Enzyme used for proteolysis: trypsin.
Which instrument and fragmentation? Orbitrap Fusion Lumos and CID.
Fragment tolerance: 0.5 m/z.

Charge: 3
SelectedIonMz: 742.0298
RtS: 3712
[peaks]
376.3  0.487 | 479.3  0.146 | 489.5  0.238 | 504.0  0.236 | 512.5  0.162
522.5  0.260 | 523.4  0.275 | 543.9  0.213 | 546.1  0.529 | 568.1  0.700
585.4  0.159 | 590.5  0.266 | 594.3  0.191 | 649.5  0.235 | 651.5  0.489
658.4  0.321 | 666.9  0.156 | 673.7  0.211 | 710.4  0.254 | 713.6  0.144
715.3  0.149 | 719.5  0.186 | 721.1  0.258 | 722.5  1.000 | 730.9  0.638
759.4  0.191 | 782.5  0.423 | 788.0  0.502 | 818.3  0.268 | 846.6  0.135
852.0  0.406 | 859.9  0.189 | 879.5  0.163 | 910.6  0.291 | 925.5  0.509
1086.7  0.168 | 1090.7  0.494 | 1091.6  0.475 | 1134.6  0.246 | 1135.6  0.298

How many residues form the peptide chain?
Residue count: 14.

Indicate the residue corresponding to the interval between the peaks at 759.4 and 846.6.
It works out to 87.2, which fits serine (S) (residue mass 87.0).

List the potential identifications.
(+229.16)-FMNHSC(+57.02)QPNC(+57.02)ETLK(+229.16)
Estimated confidence: 99%

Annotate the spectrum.
376.3: y1
489.5: y2
590.5: y3
719.5: y4
879.5: y5
1090.7: y7
546.1: y7^2
759.4: b4
846.6: b5
504.0: b6^2
1134.6: b7
568.1: b7^2
673.7: b9^2
818.3: b11^2